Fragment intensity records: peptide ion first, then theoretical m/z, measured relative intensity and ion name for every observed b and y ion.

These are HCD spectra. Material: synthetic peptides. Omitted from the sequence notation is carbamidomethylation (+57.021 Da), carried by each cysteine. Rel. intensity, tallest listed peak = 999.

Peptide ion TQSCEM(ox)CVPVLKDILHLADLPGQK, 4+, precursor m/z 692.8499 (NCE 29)
1146.608; 74 = y20^2+ | 1008.569; 54 = y18^2+ | 978.537; 187 = y9 | 928.554; 105 = y17^2+ |
879.020; 999 = y16^2+ | 847.095; 438 = y22^3+ | 841.478; 225 = y8 | 818.085; 129 = y21^3+ |
780.959; 142 = y14^2+ | 728.394; 298 = y7 | 724.417; 123 = y13^2+ | 660.370; 62 = y12^2+ |
657.357; 125 = y6 | 643.307; 50 = b16^3+ | 602.856; 60 = y11^2+ | 586.349; 301 = y16^3+ |
542.330; 259 = y5 | 489.772; 191 = y9^2+ | 429.246; 379 = y4 | 317.146; 98 = b3 |
230.114; 533 = b2 | 147.113; 165 = y1

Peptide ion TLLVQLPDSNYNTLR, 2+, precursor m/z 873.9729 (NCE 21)
1572.827; 5 = b14 | 1532.807; 9 = y13 | 1459.743; 3 = b13 | 1419.723; 53 = y12 |
1358.695; 3 = b12 | 1320.654; 202 = y11 | 1244.652; 6 = b11 | 1192.596; 220 = y10 |
1081.589; 5 = b10 | 1079.512; 999 = y9 | 982.459; 18 = y8 | 967.546; 5 = b9 |
880.514; 3 = b8 | 867.432; 29 = y7 | 823.449; 3 = y14^2+ | 780.400; 14 = y6 |
766.907; 91 = y13^2+ | 765.487; 7 = b7 | 710.365; 85 = y12^2+ | 668.434; 385 = b6 |
666.357; 13 = y5 | 660.831; 58 = y11^2+ | 596.801; 22 = y10^2+ | 555.350; 162 = b5 |
540.259; 16 = y9^2+ | 503.294; 14 = y4 | 427.292; 165 = b4 | 389.251; 9 = y3 |
328.223; 233 = b3 | 288.203; 11 = y2 | 215.139; 89 = b2 | 175.119; 21 = y1

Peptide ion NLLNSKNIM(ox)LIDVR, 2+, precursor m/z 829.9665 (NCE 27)
1431.799; 119 = y12 | 1385.746; 292 = b12 | 1318.715; 361 = y11 | 1270.719; 55 = b11 |
1204.672; 238 = y10 | 1117.640; 156 = y9 | 989.545; 342 = y8 | 897.515; 80 = b8 |
875.502; 95 = y7 | 784.431; 68 = b7 | 772.945; 86 = y13^2+ | 762.418; 130 = y6 |
716.403; 373 = y12^2+ | 670.388; 60 = b6 | 659.861; 175 = y11^2+ | 615.382; 62 = y5 |
542.293; 49 = b5 | 502.298; 65 = y4 | 455.261; 49 = b4 | 389.214; 147 = y3 |
341.218; 267 = b3 | 274.187; 999 = y2 | 228.134; 446 = b2 | 175.119; 114 = y1

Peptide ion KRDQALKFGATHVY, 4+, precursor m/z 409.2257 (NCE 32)
1216.680; 5 = b11 | 987.573; 8 = b8 | 840.505; 37 = b7 | 794.383; 66 = y7 |
712.410; 218 = b6 | 677.373; 125 = b12^2+ | 647.315; 138 = y6 | 608.844; 253 = b11^2+ |
599.326; 88 = b5 | 590.293; 25 = y5 | 558.320; 67 = b10^2+ | 553.803; 24 = y10^2+ |
528.289; 55 = b4 | 522.801; 33 = b9^2+ | 519.256; 80 = y4 | 518.285; 34 = y9^2+ |
502.600; 26 = y13^3+ | 484.941; 10 = b13^3+ | 461.743; 50 = y8^2+ | 451.918; 171 = b12^3+ |
420.756; 123 = b7^2+ | 418.208; 83 = y3 | 406.231; 26 = b11^3+ | 400.230; 217 = b3 |
397.695; 26 = y7^2+ | 372.549; 5 = b10^3+ | 356.709; 78 = b6^2+ | 348.870; 6 = b9^3+ |
329.863; 15 = b8^3+ | 300.167; 53 = b5^2+ | 295.650; 13 = y5^2+ | 285.203; 36 = b2 |
281.150; 255 = y2 | 264.648; 13 = b4^2+ | 238.142; 6 = b6^3+ | 200.619; 161 = b3^2+ |
182.081; 999 = y1

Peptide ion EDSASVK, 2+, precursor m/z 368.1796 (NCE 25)
606.309; 201 = y6 | 491.282; 797 = y5 | 404.250; 423 = y4 | 333.213; 999 = y3 |
246.181; 259 = y2 | 246.145; 256 = y5^2+ | 245.077; 69 = b2 | 147.113; 792 = y1

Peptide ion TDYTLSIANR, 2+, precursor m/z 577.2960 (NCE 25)
1052.537; 25 = y9 | 979.473; 1 = b9 | 937.510; 288 = y8 | 865.430; 4 = b8 |
794.393; 5 = b7 | 774.447; 445 = y7 | 681.309; 24 = b6 | 673.399; 528 = y6 |
594.277; 69 = b5 | 560.315; 999 = y5 | 526.772; 4 = y9^2+ | 481.193; 202 = b4 |
473.283; 240 = y4 | 469.259; 177 = y8^2+ | 387.727; 10 = y7^2+ | 380.145; 226 = b3 |
360.199; 306 = y3 | 337.203; 14 = y6^2+ | 289.162; 82 = y2 | 217.082; 423 = b2 |
175.119; 30 = y1

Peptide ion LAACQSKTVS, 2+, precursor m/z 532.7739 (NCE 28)
959.498; 92 = b9 | 951.456; 219 = y9 | 880.419; 634 = y8 | 860.429; 709 = b8 |
809.382; 341 = y7 | 759.382; 141 = b7 | 649.352; 300 = y6 | 631.287; 33 = b6 |
544.255; 35 = b5 | 521.293; 233 = y5 | 480.253; 75 = b9^2+ | 476.232; 36 = y9^2+ |
440.713; 123 = y8^2+ | 434.261; 98 = y4 | 430.718; 374 = b8^2+ | 416.196; 83 = b4 |
405.195; 143 = y7^2+ | 380.195; 83 = b7^2+ | 256.166; 204 = b3 | 205.118; 165 = y2 |
185.128; 999 = b2 | 106.050; 216 = y1

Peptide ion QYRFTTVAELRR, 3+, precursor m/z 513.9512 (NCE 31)
1096.542; 191 = b9 | 967.500; 45 = b8 | 896.462; 86 = b7 | 797.394; 249 = b6 |
743.452; 33 = y6 | 696.346; 47 = b5 | 683.367; 442 = b11^2+ | 644.384; 250 = y5 |
624.862; 18 = y10^2+ | 573.347; 135 = y4 | 546.812; 465 = y9^2+ | 484.253; 41 = b8^2+ |
473.277; 299 = y8^2+ | 448.735; 43 = b7^2+ | 448.230; 51 = b3 | 444.304; 93 = y3 |
422.754; 124 = y7^2+ | 399.201; 82 = b6^2+ | 372.230; 118 = y6^2+ | 348.677; 26 = b5^2+ |
331.220; 35 = y2 | 322.696; 165 = y5^2+ | 287.177; 50 = y4^2+ | 222.656; 999 = y3^2+ |
175.119; 591 = y1 | 166.114; 13 = y2^2+